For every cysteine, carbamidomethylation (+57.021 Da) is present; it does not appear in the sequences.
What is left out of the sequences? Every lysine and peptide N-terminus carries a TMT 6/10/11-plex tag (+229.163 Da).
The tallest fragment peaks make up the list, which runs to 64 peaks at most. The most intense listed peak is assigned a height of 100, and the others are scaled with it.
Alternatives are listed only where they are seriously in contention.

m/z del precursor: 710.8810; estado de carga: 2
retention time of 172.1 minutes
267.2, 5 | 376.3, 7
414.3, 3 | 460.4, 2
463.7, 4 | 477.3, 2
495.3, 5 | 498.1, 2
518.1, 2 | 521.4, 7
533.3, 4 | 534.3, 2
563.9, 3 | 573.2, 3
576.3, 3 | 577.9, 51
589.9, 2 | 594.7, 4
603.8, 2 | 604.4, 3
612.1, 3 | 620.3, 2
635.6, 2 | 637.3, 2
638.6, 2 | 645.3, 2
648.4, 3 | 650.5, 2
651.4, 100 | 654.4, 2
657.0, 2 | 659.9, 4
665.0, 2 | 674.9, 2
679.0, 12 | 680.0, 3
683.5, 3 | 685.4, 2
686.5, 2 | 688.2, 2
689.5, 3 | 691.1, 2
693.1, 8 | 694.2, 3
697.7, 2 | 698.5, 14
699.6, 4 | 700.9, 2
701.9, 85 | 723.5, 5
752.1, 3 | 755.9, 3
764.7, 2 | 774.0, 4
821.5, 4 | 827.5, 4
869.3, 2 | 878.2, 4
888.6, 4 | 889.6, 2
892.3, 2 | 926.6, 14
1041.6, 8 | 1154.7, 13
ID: GNPTVEVDLFT (99%)
Elemental formula: C61[13C]4H102N13[15N]O21
Share of listed intensity explained: 35%
Bonds covered: 5 of 10
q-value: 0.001
Taxon: Homo sapiens
Neutral mass: 1419.747 Da
Specificity: one end was not made by the enzyme
Stretches of unproven order: G1-V5, F10-T11
Assignments: 701.9 [prec-H2O++]; 698.5 [b(5)]; 926.6 [b(7)]; 1154.7 [b(9)]; 1041.6 [b(8)]; 723.5 [y(6)]; 495.3 [y(4)]; 267.2 [y(2)]; 827.5 [b(6)]; 699.6 [b(5) iso1]; 576.3 [y(5)-H2O]; 477.3 [y(4)-H2O]

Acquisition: The sample comes from Homo sapiens. Protease: trypsin. Mass spectrometer Orbitrap Fusion Lumos, fragmentation CID. Fragment tolerance: 0.5 m/z.